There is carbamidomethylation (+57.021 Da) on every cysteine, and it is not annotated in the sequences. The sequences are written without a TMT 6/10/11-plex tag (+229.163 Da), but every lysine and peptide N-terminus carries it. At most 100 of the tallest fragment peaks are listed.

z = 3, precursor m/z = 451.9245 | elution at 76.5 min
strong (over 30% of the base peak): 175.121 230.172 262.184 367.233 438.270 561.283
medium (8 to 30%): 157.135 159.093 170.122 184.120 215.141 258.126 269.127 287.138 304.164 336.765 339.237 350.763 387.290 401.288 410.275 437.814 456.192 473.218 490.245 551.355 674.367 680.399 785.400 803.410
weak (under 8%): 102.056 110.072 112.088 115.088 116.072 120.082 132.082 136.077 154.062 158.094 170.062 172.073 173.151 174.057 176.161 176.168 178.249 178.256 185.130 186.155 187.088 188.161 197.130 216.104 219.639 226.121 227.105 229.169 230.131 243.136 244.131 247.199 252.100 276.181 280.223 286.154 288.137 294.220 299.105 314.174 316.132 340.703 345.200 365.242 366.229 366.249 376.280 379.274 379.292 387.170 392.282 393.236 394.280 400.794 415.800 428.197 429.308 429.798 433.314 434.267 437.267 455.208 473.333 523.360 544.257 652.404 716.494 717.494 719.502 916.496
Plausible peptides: {"HAIELAWER": 0.99}
Modified residues: only the fixed ones
Molecular formula: C59[13C]4H97N16[15N]O16
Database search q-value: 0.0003
Order not fixed by the main ion series: none
Marked peaks: 102.056 = Imm-E | 110.072 = Imm-H | 112.088 = Imm-R-NH3 | 157.135 = int. AI-CO | 158.094 = y(1)-NH3 | 159.093 = Imm-W | 175.121 = y(1) | 184.120 = b(1)²⁺ | 185.130 = int. AI | 215.141 = int. IE-CO | 219.639 = b(2)²⁺ | 230.131 = int. AW-CO | 230.172 = tag ion | 243.136 = int. IE | 258.126 = int. AW | 276.181 = b(3)²⁺ | 286.154 = y(2)-H2O | 287.138 = y(2)-NH3 | 288.137 = int. WE-CO | 304.164 = y(2) | 314.174 = int. AIE | 316.132 = int. WE | 339.237 = a(1) | 340.703 = b(4)²⁺ | 367.233 = b(1) | 387.170 = int. AWE | 410.275 = a(2) | 438.270 = b(2) | 473.218 = y(3)-NH3 | 490.245 = y(3) | 523.360 = a(3) | 544.257 = y(4)-NH3 | 551.355 = b(3) | 561.283 = y(4) | 652.404 = a(4) | 674.367 = y(5) | 680.399 = b(4) | 785.400 = y(6)-H2O | 803.410 = y(6) | 916.496 = y(7)

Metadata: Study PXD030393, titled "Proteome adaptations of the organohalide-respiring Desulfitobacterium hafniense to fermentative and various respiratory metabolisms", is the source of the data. Species: Desulfitobacterium hafniense DCB-2. Sample conditions: strain: DCB-2; material: cells; extract: OFF-Gel peptide fraction; fraction: 05. For digestion, trypsin was used. How were the spectra acquired? On Orbitrap Fusion Lumos, using HCD.